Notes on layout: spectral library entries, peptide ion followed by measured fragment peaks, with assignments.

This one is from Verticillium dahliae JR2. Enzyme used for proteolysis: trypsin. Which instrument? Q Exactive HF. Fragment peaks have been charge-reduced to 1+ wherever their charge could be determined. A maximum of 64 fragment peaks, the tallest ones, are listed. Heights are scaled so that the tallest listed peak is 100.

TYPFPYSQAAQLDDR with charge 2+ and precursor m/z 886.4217
136.0758; 15 = imm(Y) / 143.1180; 13 / 175.1194; 13 = y1 / 215.5185; 8 / 217.1342; 100 = internal PF-CO / 233.1287; 43 = internal YP-CO / 237.1233; 52 = a2 / 242.5591; 9
245.1294; 60 = internal PF / 261.1229; 15 = internal YP / 265.1185; 20 = b2 / 272.1666; 12 / 279.3441; 9 / 290.1463; 33 = y2 / 348.1538; 11 = internal PYS / 699.6052; 9
717.3472; 10 = y6 / 788.3906; 8 = y7 / 1003.4899; 19 = y9 / 1263.6029; 97 = y11 / 1264.5905; 14 / 1350.6188; 9 = b12-NH3 / 1390.7650; 9 / 1507.6902; 12
1584.1208; 10 / 1586.0330; 12
P(correct): 0.99

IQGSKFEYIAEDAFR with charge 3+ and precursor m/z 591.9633
129.1025; 46 / 130.0862; 3 / 131.1180; 23 / 136.0757; 49 = imm(Y) / 147.1133; 4 / 155.0826; 3 / 157.1335; 4 = internal IA-CO / 158.0916; 7 = y1-NH3
166.0862; 3 / 169.1334; 4 / 173.0918; 4 = internal AE-CO / 175.1190; 34 = y1 / 183.1492; 4 / 185.1288; 3 = internal IA / 186.0880; 3 = internal QG / 191.1178; 9 = internal AF-CO
201.0879; 7 = internal AE / 208.0966; 9 / 216.1343; 9 = internal SK / 219.1141; 14 = internal AF / 225.1237; 16 = b2-NH3 / 237.1327; 3 / 242.1500; 25 = b2 / 249.1243; 8 = internal FE-CO
249.1599; 7 / 254.1455; 7 / 270.1678; 3 / 277.1190; 7 = internal FE / 305.1612; 4 = y2-NH3 / 316.1133; 4 = internal AED / 322.1873; 8 = y2 / 371.2008; 3
393.2248; 63 = y3 / 402.2134; 7 / 420.2233; 4 = internal GSKF / 433.2433; 4 / 442.2768; 20 / 508.2512; 43 = y4 / 513.2440; 4 / 531.2558; 8
537.3130; 3 / 539.3314; 21 / 549.2617; 4 / 615.3211; 3 / 637.2927; 39 = y5 / 702.3950; 3 / 708.3315; 100 = y6 / 712.3282; 9
722.3416; 3 / 768.4146; 6 / 790.4066; 7 = b7 / 799.4006; 3 / 821.4093; 18 = y7 / 823.3622; 3 / 840.3865; 3 / 865.4696; 9
908.4331; 3 / 943.5189; 10 / 953.4720; 14 = b8 / 954.4630; 8 / 984.4763; 24 = y8 / 1113.5061; 16 / 1260.5894; 22 = y10 / 1642.7830; 15 = y14-H2O
P(correct): 0.99

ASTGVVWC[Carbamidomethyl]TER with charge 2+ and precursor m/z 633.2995
101.0717; 3 / 102.0553; 3 = imm(E) / 110.0720; 14 / 113.0711; 9 / 129.1023; 22 = internal GV-CO / 130.0868; 2 / 131.0816; 13 = a2 / 136.0758; 10
141.0662; 7 = b2-H2O / 143.0810; 2 / 143.1180; 2 / 147.1123; 4 / 157.0971; 4 = internal GV / 159.0767; 26 = b2 / 161.0916; 2 = internal ST-CO / 164.3313; 2
169.7942; 2 / 171.0765; 3 = internal ST-H2O / 175.1191; 30 = y1 / 186.1241; 4 / 189.0866; 3 = internal ST / 196.1093; 4 / 197.0935; 2 / 204.7561; 2
212.1395; 3 / 213.1237; 10 / 215.1385; 2 / 222.5247; 3 / 222.5457; 4 / 226.0825; 2 / 228.0976; 4 / 228.1333; 3
240.1339; 24 = internal TGV-H2O / 242.1140; 15 = b3-H2O / 258.1107; 4 / 258.1443; 24 = internal TGV / 281.1240; 10 / 286.1545; 3 = y2-H2O / 299.1360; 21 = b4-H2O / 309.1558; 4
317.1441; 9 = b4 / 317.1822; 3 / 327.1652; 7 / 345.1763; 3 = internal STGV / 352.1963; 9 / 370.2063; 7 / 371.1914; 3 / 380.1922; 3
388.2193; 5 = a5 / 398.2032; 11 = b5-H2O / 405.2077; 8 = y3 / 416.2151; 8 = b5 / 426.5238; 2 / 456.2307; 2 / 479.2535; 2 / 548.2156; 3 = y4-NH3
565.2404; 34 = y4 / 751.3201; 96 = y5 / 850.3873; 100 = y6 / 949.4561; 15 = y7 / 977.4858; 2 / 1006.4795; 38 = y8 / 1107.5171; 5 = y9 / 1219.9852; 3
P(correct): 0.99